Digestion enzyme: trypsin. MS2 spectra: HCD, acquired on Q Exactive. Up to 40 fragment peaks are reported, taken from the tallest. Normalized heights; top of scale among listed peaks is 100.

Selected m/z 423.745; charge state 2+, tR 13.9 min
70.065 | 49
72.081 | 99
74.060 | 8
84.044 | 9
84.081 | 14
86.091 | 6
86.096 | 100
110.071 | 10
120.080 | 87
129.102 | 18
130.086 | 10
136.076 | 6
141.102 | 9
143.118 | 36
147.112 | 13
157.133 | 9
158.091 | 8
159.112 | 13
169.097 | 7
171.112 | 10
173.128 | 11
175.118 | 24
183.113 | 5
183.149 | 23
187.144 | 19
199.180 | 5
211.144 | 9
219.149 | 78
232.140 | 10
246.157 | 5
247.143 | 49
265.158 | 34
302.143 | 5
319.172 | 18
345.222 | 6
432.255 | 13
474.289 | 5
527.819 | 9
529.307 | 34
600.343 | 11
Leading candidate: VFAPISGR (confidence 99%)
Elemental formula: C39H63N11O10 | Share of listed intensity explained: 75% | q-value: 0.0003 | Precursor neutral mass: 845.475 Da
Fragment ions:
| m/z | ion |
|---|---|
| 175.118 | y1+ |
| 232.140 | y2+ |
| 319.172 | y3+ |
| 432.255 | y4+ |
| 529.307 | y5+ |
| 265.158 | y5++ |
| 600.343 | y6+ |
| 247.143 | b2+ |
| 158.091 | y1-NH3+ |
| 302.143 | y3-NH3+ |
| 219.149 | a2+ |
| 141.102 | internal AP-CO |
| 169.097 | internal AP |
| 183.149 | internal PI-CO |
| 211.144 | internal PI |
| 70.065 | immonium P |
| 72.081 | immonium V |
| 86.096 | immonium L/I |
| 120.080 | immonium F |